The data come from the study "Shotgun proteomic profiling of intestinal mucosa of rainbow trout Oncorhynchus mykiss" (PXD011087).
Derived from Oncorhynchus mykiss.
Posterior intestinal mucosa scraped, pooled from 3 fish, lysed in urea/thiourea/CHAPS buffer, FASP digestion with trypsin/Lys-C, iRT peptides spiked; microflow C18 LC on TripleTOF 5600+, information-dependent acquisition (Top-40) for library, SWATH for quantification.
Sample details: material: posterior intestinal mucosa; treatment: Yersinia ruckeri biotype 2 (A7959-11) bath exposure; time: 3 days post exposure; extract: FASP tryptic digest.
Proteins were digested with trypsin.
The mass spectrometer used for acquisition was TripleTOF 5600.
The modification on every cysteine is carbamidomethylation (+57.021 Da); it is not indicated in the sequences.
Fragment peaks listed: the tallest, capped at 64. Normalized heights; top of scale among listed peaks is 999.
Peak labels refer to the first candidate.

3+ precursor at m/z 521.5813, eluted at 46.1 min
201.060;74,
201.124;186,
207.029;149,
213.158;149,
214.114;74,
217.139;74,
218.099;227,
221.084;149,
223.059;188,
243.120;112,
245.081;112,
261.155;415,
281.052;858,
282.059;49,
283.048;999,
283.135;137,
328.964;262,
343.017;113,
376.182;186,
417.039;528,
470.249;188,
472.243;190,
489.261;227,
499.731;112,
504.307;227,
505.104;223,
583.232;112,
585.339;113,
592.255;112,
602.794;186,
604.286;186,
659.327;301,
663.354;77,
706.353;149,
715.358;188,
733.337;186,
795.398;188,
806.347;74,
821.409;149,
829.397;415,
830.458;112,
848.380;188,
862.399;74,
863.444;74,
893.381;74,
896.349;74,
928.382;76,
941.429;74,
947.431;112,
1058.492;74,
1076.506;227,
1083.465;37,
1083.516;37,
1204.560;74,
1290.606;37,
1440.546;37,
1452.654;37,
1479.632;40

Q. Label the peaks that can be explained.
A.
a2+ 218.099
y2+ 261.155
y3+ 376.182
b4-NH3+ 470.249
y4-NH3+ 472.243
y4+ 489.261
y10++ 602.794
y5+ 604.286
y11++ 659.327
y6+ 733.337
y7+ 848.380
b8-H2O+ 941.429
y8+ 947.431
y10+ 1204.560

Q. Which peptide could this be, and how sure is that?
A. NMIKEVDEDLDNK
Confidence in the match: near certain, 99%

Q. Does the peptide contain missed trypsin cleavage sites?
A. Cleavage did not occur after K4; the total is 1.

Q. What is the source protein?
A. EF-hand domain family member D2 (EFHD2, A0A060WKP5), residues 131 to 143.